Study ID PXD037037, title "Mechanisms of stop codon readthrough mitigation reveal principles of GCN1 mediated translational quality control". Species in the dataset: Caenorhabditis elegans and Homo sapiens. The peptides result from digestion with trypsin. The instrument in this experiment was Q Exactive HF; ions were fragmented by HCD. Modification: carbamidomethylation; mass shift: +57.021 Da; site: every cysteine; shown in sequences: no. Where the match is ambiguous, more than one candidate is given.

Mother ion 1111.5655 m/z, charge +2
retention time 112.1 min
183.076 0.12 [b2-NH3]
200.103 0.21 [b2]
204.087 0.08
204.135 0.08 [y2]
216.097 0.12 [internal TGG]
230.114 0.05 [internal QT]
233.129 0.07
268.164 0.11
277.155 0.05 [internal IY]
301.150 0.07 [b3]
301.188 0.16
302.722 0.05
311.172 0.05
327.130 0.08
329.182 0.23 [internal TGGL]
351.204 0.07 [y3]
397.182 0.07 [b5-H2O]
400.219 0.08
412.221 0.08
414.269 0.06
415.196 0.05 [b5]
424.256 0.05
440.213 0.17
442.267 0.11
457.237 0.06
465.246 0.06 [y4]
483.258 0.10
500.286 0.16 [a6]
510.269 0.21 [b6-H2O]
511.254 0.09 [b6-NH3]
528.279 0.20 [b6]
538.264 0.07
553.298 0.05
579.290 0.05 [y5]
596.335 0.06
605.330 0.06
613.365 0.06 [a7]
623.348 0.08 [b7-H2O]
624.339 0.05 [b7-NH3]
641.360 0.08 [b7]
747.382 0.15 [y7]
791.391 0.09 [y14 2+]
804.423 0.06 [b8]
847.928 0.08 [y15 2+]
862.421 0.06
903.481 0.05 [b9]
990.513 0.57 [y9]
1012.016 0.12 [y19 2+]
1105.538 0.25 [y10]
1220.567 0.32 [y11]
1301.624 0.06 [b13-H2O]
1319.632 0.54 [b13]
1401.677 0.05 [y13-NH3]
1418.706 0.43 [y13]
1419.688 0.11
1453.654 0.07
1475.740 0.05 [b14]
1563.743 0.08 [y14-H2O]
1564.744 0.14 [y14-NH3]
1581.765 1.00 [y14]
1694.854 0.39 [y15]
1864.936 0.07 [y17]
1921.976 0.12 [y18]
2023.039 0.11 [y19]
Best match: AQTGGLIYVVDDSRPANNFGK
Posterior probability: 0.99
Modified residues: none
Precursor mass error: +1.7 ppm
Explained intensity: 79%
Bonds covered: 17 of 20
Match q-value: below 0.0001
From protein: VWFA domain-containing protein (CELE_T19D12.4, O76836)
Residues: 718-738
Species: Caenorhabditis elegans
Measured neutral mass: 2221.116 Da